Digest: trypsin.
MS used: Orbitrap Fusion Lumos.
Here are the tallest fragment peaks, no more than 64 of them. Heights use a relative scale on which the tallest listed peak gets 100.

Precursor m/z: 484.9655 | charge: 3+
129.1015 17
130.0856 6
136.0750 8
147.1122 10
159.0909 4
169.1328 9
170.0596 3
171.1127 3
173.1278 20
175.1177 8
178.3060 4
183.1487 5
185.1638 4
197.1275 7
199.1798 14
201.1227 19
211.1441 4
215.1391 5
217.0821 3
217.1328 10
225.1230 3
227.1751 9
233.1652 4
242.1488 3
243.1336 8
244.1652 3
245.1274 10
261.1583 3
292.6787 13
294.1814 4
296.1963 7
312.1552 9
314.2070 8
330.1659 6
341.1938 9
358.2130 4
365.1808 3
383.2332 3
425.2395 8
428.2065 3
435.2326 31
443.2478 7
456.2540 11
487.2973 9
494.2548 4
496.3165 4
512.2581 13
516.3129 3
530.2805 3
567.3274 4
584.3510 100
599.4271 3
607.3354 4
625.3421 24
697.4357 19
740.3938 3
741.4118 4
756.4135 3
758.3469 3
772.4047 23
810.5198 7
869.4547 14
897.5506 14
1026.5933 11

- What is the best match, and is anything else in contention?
  - ISLLESLLPSRPK: 0.99

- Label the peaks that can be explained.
  129.1015 [y(1)-18], 130.0856 [y(1)-17], 147.1122 [y(1)], 173.1278 [a(2)], 183.1487 [internal LP-28], 199.1798 [internal LL-28], 201.1227 [b(2)], 211.1441 [internal LP], 215.1391 [internal LE-28], 217.0821 [internal ES], 225.1230 [internal LE-18], 227.1751 [internal LL], 243.1336 [internal LE], 244.1652 [y(2)], 292.6787 [y(5)^2], 296.1963 [b(3)-18], 312.1552 [internal LES-18], 314.2070 [b(3)], 330.1659 [internal LES], 341.1938 [internal PSR], 443.2478 [internal SLLE], 487.2973 [y(4)], 567.3274 [y(5)-17], 584.3510 [y(5)], 697.4357 [y(6)], 810.5198 [y(7)], 897.5506 [y(8)], 1026.5933 [y(9)]

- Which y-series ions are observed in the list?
  y1, y2, y4, y5, y6, y7, y8 and y9.

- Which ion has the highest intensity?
  The ion y(5) gives the peak at m/z 584.3510; it corresponds to the last 5 residues (PSRPK), charge 1+.

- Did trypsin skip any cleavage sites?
  Zero.